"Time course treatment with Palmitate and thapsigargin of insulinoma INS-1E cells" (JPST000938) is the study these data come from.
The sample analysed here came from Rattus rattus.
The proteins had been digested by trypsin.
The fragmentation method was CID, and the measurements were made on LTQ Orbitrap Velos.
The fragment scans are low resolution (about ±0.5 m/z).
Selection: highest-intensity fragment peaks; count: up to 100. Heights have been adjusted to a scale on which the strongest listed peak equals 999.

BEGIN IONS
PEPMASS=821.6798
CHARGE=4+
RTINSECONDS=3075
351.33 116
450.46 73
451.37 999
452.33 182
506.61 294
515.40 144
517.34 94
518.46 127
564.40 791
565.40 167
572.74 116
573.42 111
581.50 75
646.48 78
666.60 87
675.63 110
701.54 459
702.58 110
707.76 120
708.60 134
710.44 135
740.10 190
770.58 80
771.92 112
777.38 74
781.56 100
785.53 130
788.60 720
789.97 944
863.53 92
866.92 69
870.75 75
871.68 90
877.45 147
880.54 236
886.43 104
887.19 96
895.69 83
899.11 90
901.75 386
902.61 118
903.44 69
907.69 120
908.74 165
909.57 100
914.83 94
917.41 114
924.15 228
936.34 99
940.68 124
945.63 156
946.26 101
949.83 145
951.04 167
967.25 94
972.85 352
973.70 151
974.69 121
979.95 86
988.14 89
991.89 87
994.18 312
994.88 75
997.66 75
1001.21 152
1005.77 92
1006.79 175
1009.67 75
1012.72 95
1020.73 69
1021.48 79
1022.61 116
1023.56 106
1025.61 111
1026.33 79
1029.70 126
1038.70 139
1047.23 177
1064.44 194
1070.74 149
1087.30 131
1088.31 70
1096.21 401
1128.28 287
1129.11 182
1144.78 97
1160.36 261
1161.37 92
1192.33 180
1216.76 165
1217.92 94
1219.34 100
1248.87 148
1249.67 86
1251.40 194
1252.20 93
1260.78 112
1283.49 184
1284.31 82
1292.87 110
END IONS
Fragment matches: 451.37 y1; 564.40 y2; 788.60 y4; 701.54 y3; 901.75 y5; 1128.28 b17^2+; 880.54 b5; 740.10 b10^2+; 1192.33 b18^2+; 565.40 y2 iso1; 1070.74 b16^2+; 1248.87 b19^2+; 949.83 b14^2+; 710.44 b3; 1029.70 y6; 902.61 y5 iso1; 702.58 y3 iso1; 675.63 b9^2+; 1144.78 y7; 1012.72 y6-NH3; 899.11 b13^2+; 770.58 y4-H2O; 870.75 b12^2+; 581.50 b2
Assignment: [+304.2054]-M[+15.9949]EEIGRISIEM[+15.9949]NGTLEDQLSHLK[+304.2054]
Confidence: near certain
Monoisotopic mass: 3282.7049 Da
Matched intensity: 36%
Bond coverage: 15 of 22
Residues the ladder does not order: M1-E2, I4-G5, R6-I9, M11-N12, L15-E16